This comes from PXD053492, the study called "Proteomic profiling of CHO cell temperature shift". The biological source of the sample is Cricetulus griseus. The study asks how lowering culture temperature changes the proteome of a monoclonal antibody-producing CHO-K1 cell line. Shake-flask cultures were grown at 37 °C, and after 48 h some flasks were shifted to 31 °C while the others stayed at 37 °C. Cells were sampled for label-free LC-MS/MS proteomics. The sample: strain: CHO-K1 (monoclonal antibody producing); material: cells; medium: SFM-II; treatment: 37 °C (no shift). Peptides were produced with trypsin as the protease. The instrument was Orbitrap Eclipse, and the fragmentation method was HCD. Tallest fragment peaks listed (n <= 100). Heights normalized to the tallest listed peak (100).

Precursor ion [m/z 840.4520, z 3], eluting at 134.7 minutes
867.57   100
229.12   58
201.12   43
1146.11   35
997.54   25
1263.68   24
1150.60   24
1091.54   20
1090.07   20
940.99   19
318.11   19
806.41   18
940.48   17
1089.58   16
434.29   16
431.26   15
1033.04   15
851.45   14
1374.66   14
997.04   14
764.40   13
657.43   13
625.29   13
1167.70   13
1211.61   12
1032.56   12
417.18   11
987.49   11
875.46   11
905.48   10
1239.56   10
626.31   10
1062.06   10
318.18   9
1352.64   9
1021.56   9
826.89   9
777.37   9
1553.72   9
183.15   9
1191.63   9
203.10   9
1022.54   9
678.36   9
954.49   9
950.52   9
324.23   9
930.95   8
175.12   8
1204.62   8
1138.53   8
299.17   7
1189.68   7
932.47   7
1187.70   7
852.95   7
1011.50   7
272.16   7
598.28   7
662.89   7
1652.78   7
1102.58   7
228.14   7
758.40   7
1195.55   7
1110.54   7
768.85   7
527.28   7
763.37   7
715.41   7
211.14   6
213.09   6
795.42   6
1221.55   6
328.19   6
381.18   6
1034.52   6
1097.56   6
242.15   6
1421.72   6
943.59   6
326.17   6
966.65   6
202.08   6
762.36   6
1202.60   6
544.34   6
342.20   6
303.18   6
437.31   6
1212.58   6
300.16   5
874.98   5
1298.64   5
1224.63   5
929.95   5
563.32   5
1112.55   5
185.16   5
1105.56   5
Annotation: 867.57 = y8 | 229.12 = b2 | 201.12 = a2 | 1146.11 = y21++ | 997.54 = y18++ iso1 | 940.48 = y17++ | 1089.58 = y20++ | 434.29 = y8++ | 431.26 = y4 | 997.04 = y18++ | 657.43 = y6 | 1167.70 = y11 | 1032.56 = y19++ | 987.49 = b9 | 1239.56 = b11 | 318.18 = y3 | 1352.64 = b12 | 1553.72 = b14 | 324.23 = int(PIL) | 1138.53 = b10 | 299.17 = int(LNA) | 1652.78 = b15 | 527.28 = b5 | 1221.55 = b11-H2O | 966.65 = y9 | 544.34 = y5 | 342.20 = b3 | 437.31 = int(PILI) | 874.98 = y16++
Peptide call: VELNALMTDETISNVPILILGNK plus a sodium ion in place of a proton (+21.982 Da), site not determined
Estimated probability: 90%
Measured neutral mass: 2518.334 Da